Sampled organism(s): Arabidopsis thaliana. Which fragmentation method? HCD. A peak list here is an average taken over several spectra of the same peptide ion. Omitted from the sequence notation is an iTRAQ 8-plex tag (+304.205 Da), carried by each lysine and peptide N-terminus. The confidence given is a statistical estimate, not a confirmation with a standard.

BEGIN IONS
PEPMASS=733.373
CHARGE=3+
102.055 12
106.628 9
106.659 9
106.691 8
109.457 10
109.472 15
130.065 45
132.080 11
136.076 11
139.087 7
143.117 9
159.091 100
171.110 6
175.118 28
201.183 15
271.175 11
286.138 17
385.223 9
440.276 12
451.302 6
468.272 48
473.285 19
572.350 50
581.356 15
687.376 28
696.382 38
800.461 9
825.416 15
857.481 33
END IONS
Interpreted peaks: y(1) +R = 175.118, y(4) +ANL = 473.285, y(5) +V = 572.350, y(6) +D = 687.376, y(7) +L = 800.461, y(8) +G = 857.481, b(1) +Y = 468.272, b(2) +L = 581.356, b(3) +D = 696.382, b(4) +E = 825.416, y(2)-NH3 = 271.175, y(3)-NH3 = 385.223, a(1) = 440.276, internal GL-CO = 143.117, internal GL = 171.110, internal GLD = 286.138, Imm-E = 102.055, Imm-Y = 136.076, Imm-W = 159.091
Match: YLDESENWGLDVANLR
Probability correct: 0.99
PTMs: only the fixed ones
Calculated monoisotopic mass: 2197.0958 Da
Cleavages seen: 10 of 15
From protein: Glutamate--glyoxylate aminotransferase 1 (GGAT1, Q9LR30)
Protein's organism: Arabidopsis thaliana